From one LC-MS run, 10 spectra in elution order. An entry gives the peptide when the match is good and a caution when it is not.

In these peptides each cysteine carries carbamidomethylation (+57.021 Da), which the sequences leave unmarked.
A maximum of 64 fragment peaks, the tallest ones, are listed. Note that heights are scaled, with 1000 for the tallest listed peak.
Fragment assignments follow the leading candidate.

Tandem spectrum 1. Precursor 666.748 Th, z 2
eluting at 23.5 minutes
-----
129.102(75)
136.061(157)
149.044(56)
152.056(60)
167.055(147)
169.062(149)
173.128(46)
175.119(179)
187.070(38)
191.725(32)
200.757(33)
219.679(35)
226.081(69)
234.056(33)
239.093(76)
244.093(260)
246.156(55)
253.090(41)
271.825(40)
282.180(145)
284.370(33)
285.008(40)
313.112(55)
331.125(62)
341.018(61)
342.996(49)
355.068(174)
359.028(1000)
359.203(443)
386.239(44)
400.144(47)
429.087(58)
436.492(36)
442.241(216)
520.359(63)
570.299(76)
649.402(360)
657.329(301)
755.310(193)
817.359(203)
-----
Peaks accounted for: y1 175.119 | y3 359.203 | y6 755.310 | b2 187.070 | b3 244.093 | b4 331.125 | y4-H3PO4 442.241 | y5-H3PO4 570.299 | y6-H3PO4 657.329 | y7-H3PO4 817.359 | b2-H2O 169.062 | b3-H2O 226.081 | b4-H2O 313.112 | b5-H2O 400.144
Call: [+42.0106]-SGGSSCSQT[+79.9663]PSR [0.95]
Mods: acetylation on the N-terminus and phosphorylation on T9
Matched intensity: 44%
Cleavages seen: 6 of 11
Measured neutral mass: 1331.481 Da

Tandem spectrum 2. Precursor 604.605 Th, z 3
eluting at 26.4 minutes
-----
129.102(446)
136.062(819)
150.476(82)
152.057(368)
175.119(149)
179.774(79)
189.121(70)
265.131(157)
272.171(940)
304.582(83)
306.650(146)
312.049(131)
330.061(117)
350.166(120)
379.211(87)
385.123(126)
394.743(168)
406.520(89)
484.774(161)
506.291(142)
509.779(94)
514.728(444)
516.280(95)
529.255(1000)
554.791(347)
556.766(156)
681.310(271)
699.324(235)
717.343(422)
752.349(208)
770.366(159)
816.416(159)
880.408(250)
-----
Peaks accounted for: y1 175.119 | y2 272.171 | y4 529.255 | y4^2 265.131 | b6 717.343 | b7 816.416 | y5-H3PO4^2 306.650 | y7-H3PO4 770.366 | b6-H2O 699.324 | b6-H2O^2 350.166
Call: KTTEEQVQAST[+79.9663]PCPR [0.85]; or KTTEEQVQAS[+79.9663]TPCPR [0.10]
The site of the modification is ambiguous.
Mods: phosphorylation on T11
Matched intensity: 42%
Cleavages seen: 5 of 14
Measured neutral mass: 1810.793 Da

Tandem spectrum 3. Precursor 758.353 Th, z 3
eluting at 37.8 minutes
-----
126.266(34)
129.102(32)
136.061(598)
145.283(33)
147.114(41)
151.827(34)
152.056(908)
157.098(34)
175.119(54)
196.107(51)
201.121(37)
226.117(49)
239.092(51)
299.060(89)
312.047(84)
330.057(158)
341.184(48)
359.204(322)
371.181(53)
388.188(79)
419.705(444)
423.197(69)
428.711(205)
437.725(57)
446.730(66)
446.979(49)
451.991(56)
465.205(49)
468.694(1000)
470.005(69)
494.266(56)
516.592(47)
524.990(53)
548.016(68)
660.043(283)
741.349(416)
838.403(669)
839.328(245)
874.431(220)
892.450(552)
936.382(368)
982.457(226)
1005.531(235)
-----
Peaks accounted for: y1 175.119 | y3 359.204 | y7 839.328 | y8 936.382 | y8^2 468.694 | b4 423.197 | b9 892.450 | b9^2 446.730 | b10 1005.531 | y7-H3PO4 741.349 | y7-H3PO4^2 371.181 | y8-H3PO4 838.403 | y8-H3PO4^2 419.705 | y10-H3PO4 982.457 | b8-H2O^2 388.188 | b9-H2O^2 437.725 | b10-H2O^2 494.266
Call: TPSHPTATVLSTGSPPS[+79.9663]ESPSR [0.65]; or TPSHPTATVLSTGSPPSES[+79.9663]PSR [0.25]
The site of the modification is ambiguous.
Measured neutral mass: 2272.037 Da

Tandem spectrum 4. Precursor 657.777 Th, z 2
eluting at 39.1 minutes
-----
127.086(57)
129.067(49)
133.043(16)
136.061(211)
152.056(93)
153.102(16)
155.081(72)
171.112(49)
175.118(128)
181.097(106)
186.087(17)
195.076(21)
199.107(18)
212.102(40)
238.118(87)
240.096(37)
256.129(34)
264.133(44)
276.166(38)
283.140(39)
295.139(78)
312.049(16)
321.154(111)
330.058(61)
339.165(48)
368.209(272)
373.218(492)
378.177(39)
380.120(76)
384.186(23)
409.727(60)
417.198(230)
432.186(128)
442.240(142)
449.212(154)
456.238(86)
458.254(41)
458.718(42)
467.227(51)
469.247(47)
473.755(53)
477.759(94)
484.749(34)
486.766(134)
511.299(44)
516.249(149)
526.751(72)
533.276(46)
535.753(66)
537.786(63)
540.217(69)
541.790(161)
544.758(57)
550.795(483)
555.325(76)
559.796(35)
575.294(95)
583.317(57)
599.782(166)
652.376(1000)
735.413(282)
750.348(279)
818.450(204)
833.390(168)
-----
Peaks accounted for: y1 175.118 | y2 276.166 | y3 373.218 | y4 540.217 | y6 750.348 | b2 129.067 | b3 186.087 | b4 283.140 | b5 384.186 | y4-H3PO4 442.240 | y5-H3PO4 555.325 | y6-H3PO4 652.376 | y7-H3PO4 833.390 | y7-H3PO4^2 417.198 | y9-H3PO4^2 516.249 | y10-H3PO4^2 544.758 | b6-H3PO4 467.227 | internal-GP-CO 127.086 | internal-GP 155.081 | internal-PT-CO 171.112 | internal-PT-H2O 181.097 | internal-PT 199.107 | internal-GGP 212.102 | internal-GPT-H2O 238.118 | internal-GPT 256.129 | internal-PTT[+79.9663] 380.120
Call: AGGPTT[+79.9663]PLS[+79.9663]PTR [0.99]
Mods: phosphorylation on T6 and phosphorylation on S9
Matched intensity: 49%
Cleavages seen: 9 of 11
Measured neutral mass: 1313.539 Da

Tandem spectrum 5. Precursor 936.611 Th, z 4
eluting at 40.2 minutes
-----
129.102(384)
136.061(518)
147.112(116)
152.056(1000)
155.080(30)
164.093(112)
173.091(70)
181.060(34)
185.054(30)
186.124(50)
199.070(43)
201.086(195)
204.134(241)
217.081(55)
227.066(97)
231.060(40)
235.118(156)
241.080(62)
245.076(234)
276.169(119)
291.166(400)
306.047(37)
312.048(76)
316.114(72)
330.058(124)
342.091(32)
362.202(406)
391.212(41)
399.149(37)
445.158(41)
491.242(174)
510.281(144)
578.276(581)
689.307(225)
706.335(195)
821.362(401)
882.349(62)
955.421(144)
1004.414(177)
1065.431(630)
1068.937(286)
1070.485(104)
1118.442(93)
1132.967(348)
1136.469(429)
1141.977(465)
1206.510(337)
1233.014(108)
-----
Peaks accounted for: y1 147.112 | y2 204.134 | y3 291.166 | y4 362.202 | y5 491.242 | y6 578.276 | y7 706.335 | y8 821.362 | y10 1065.431 | y11 1136.469 | b2 276.169 | b4 510.281 | b9 1070.485 | y1-H2O 129.102 | y2-H2O 186.124 | y4-NH3^2 173.091 | y7-NH3 689.307 | b17-H3PO4^2 1004.414 | b18-H3PO4^2 1068.937 | internal-SE-H2O 199.070 | internal-EA 201.086 | internal-SE 217.081 | internal-ED-H2O 227.066 | internal-DD 231.060 | internal-PH 235.118 | internal-ED 245.076 | internal-DEA 316.114 | internal-EDEA 445.158
Call: FKPHPSNMMS[+79.9663]KLS[+79.9663]SEDEEEDEAEDDQSEASGK [0.30]; or FKPHPSNMMS[+79.9663]KLSS[+79.9663]EDEEEDEAEDDQSEASGK [0.25]; or FKPHPSNMMSKLS[+79.9663]S[+79.9663]EDEEEDEAEDDQSEASGK [0.20]; or other [0.25]
The site of the modification is ambiguous.
Measured neutral mass: 3742.415 Da

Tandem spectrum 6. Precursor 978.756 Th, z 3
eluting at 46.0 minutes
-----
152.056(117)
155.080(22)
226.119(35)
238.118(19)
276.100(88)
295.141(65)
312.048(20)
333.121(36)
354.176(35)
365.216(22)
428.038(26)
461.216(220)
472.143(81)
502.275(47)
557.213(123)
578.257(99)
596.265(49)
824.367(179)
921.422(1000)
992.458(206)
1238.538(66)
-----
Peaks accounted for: y2 276.100 | y3 333.121 | y5 557.213 | y8 824.367 | y9 921.422 | y9^2 461.216 | y10 992.458 | b2 155.080 | b7 596.265 | b14 1238.538 | b7-H2O 578.257 | internal-PQ 226.119 | internal-PQQ 354.176 | internal-PPAV 365.216 | internal-PPAVH 502.275
Call: GPGPGTEPALCGSGPSS[+79.9663]PQQAPPAVHSGPC [0.70]; or GPGPGTEPALCGSGPS[+79.9663]SPQQAPPAVHSGPC [0.15]; or other [0.15]
The site of the modification is ambiguous.
Measured neutral mass: 2933.246 Da

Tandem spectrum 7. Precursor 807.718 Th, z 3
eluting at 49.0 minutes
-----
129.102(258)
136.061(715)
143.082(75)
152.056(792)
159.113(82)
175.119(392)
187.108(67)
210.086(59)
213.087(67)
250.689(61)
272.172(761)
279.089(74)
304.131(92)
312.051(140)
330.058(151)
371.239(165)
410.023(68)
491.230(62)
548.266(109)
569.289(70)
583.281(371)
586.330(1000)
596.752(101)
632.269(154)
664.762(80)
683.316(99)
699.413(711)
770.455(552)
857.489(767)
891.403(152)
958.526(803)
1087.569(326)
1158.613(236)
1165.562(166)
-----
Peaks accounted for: y1 175.119 | y2 272.172 | y3 371.239 | y5 586.330 | y6 699.413 | y7 770.455 | y8 857.489 | y9 958.526 | y10 1087.569 | y11 1158.613 | b11^2 596.752 | b12^2 632.269 | b12-H3PO4 1165.562 | b12-H3PO4^2 583.281 | b14-H3PO4^2 683.316 | a2 187.108 | internal-AA 143.082
Call: VDRQPS[+79.9663]GDSGLAAETSAISQVPR [0.55]; or VDRQPSGDS[+79.9663]GLAAETSAISQVPR [0.45]
The site of the modification is ambiguous.
Measured neutral mass: 2420.132 Da

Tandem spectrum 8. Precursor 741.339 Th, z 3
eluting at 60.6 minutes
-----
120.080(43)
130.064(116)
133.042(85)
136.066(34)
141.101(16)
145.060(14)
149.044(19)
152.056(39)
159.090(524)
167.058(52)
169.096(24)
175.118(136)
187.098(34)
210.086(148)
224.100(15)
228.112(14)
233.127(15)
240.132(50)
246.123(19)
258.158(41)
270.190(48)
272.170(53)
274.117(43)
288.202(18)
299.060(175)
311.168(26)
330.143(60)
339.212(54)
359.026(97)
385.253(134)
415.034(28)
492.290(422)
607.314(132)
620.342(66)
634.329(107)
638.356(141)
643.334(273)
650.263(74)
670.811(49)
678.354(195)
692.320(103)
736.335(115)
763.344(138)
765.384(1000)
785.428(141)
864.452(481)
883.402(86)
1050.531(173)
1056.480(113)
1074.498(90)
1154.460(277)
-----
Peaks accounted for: y1 175.118 | y2 288.202 | y4 492.290 | y5 607.314 | y6 678.354 | y7 765.384 | y8 864.452 | y9 1050.531 | b2 270.190 | b3-H3PO4 339.212 | b6-H2O 650.263 | b7-H2O 763.344 | b11-H3PO4 1074.498 | b11-H2O 1154.460 | internal-GS 145.060 | internal-SW-CO 246.123 | internal-SW 274.117 | Imm-F 120.080 | Imm-C(cam) 133.042 | Imm-W 159.090
Call: RLS[+79.9663]GSSLCSGSWVSADGFLR [0.65]; or RLSGS[+79.9663]SLCSGSWVSADGFLR [0.20]; or RLSGSS[+79.9663]LCSGSWVSADGFLR [0.05]
The site of the modification is ambiguous.
Measured neutral mass: 2220.995 Da

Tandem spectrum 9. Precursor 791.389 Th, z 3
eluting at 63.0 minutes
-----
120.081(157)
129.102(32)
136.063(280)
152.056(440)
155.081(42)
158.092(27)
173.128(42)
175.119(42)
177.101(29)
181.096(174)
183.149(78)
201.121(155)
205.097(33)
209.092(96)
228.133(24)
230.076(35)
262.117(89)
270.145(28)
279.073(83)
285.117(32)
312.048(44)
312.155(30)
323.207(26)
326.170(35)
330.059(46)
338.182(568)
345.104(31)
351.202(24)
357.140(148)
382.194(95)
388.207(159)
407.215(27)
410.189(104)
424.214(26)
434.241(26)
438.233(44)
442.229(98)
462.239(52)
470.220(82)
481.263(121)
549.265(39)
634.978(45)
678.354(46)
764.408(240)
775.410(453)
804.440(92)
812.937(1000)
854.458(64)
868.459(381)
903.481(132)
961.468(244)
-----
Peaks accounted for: y1 175.119 | y2 338.182 | y5 678.354 | y6 775.410 | y6^2 388.207 | y8 961.468 | y14^2 764.408 | y15^2 812.937 | b4 357.140 | b5 470.220 | y1-NH3 158.092 | y16-H3PO4^2 854.458 | b6-H2O 549.265 | a5 442.229 | internal-GP 155.081 | internal-SL-CO 173.128 | internal-SL 201.121 | internal-PT[+79.9663] 279.073 | internal-PPK 323.207 | internal-PPGV 351.202 | internal-PPKD 438.233
Call: DSGPLPT[+79.9663]PPGVSLLGEPPKDYR [0.90]
Mods: phosphorylation on T7
Matched intensity: 56%
Cleavages seen: 9 of 21
Measured neutral mass: 2371.145 Da

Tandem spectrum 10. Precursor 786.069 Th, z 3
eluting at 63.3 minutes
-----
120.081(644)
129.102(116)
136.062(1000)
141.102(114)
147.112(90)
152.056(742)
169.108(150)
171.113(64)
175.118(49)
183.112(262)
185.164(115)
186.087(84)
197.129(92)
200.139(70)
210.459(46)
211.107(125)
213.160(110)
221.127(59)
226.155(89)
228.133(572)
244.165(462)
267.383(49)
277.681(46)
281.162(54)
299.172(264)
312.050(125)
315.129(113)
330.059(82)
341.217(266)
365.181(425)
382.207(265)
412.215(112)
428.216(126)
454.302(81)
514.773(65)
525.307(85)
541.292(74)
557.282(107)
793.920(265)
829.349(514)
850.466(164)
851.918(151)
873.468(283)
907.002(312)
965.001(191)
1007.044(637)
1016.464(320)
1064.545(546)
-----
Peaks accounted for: y1 147.112 | y2 244.165 | y7 829.349 | y15^2 851.918 | y17^2 965.001 | b2 228.133 | b3 299.172 | b4 428.216 | b5 541.292 | y1-H2O 129.102 | y2-H2O 226.155 | b2-NH3 211.107 | b3-H2O 281.162 | a2 200.139 | internal-NAE 315.129 | Imm-F 120.081
Call: INAELLFRPTALSTPSFSS[+79.9663]PK [0.60]; or INAELLFRPTALSTPSFS[+79.9663]SPK [0.15]; or INAELLFRPTALSTPS[+79.9663]FSSPK [0.10]
The site of the modification is ambiguous.
Measured neutral mass: 2355.185 Da

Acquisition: The sample was obtained from Homo sapiens. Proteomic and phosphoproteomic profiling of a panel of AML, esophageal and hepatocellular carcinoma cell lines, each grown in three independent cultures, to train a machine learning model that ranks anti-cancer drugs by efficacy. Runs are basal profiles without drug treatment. Digestion: trypsin. Instrument | Q Exactive Plus.